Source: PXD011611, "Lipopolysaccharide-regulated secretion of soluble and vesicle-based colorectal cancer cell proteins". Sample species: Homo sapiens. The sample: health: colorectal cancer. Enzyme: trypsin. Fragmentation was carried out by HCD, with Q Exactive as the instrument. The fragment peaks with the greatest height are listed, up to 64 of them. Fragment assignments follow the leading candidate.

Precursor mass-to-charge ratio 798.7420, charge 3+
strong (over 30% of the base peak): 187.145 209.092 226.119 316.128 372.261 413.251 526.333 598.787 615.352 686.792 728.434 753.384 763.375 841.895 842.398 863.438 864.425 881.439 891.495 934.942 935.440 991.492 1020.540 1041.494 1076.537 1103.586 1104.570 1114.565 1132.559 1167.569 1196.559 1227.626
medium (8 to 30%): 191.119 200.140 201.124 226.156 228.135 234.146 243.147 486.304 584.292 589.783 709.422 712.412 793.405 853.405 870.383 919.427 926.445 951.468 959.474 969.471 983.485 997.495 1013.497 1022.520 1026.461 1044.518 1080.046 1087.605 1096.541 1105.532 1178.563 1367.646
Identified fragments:
372.261,y3
486.304,y4
615.352,y5
728.434,y6
891.495,y7
1020.540,y8
1167.569,y9
584.292,y9²⁺
841.895,y14²⁺
934.942,y15²⁺
991.492,y16²⁺
1076.537,y18²⁺
243.147,b2
413.251,b4
526.333,b5
712.412,b6
1013.497,b9
1114.565,b10
1227.626,b11
926.445,y15-NH3²⁺
226.119,b2-NH3
881.439,b8-NH3
1096.541,b10-H2O
226.156,int. PK
842.398,y14²⁺+i
935.440,y15²⁺+i
Best match: NKGIIWGEDTLM(ox)EYLENPKK
Reliability: firm
Runners-up: -
Molecular formula: C107H168N26O34S
Calculated mass: 2393.1937 Da
Mass error: +4.4 ppm
Intensity explained: 47%
Backbone bonds with an ion: 13 of 19
Species: Homo sapiens
Observed mass: 2393.204 Da
Order not shown by the fragments: N1-K2, G3-I4, G7-D9, P18-K20